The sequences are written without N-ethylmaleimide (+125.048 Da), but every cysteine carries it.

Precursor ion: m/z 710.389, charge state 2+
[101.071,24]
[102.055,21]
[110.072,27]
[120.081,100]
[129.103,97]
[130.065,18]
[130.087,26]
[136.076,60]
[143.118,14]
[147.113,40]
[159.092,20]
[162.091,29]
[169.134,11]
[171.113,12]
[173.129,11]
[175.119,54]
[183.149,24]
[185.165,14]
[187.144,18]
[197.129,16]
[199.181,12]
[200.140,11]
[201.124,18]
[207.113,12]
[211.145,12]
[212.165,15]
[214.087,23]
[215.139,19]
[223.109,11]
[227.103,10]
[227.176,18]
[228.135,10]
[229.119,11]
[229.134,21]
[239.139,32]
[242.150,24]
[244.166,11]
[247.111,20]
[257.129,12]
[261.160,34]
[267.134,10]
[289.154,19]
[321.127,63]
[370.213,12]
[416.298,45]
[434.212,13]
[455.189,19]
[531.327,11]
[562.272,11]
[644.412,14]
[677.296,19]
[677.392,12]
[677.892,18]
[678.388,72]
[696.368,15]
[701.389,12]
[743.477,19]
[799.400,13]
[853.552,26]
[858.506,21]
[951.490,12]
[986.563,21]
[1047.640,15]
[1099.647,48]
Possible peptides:
- [+26.0157]-FM[+15.9949]LQDVIDLRK (confidence 0.90)
Theoretical neutral mass: 1418.7592 Da | Bond coverage: 8 of 10 | Organism: Drosophila melanogaster | Measured neutral mass: 1418.763 Da
Peak labels:
| m/z | ion |
|---|---|
| 147.113 | y(1) |
| 416.298 | y(3) |
| 531.327 | y(4) |
| 644.412 | y(5) |
| 743.477 | y(6) |
| 858.506 | y(7) |
| 986.563 | y(8) |
| 1099.647 | y(9) |
| 321.127 | b(2) |
| 434.212 | b(3) |
| 562.272 | b(4) |
| 677.296 | b(5) |
| 129.103 | y(1)-H2O |
| 130.087 | y(1)-NH3 |
| 257.129 | b(2)-CH4SO |
| 370.213 | b(3)-CH4SO |
| 678.388 | p-CH4SO++ |
| 701.389 | p-H2O++ |
| 101.071 | Imm-Q |
| 120.081 | Imm-F |

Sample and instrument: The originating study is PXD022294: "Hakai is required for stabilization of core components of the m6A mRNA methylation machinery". The origin of the sample is Drosophila melanogaster. Experimental condition: strain: S2R+; material: cells; genotype: control knockdown (lacZ dsRNA). Protein cleavage by trypsin. Fragmentation by HCD; spectra measured on Q Exactive Plus.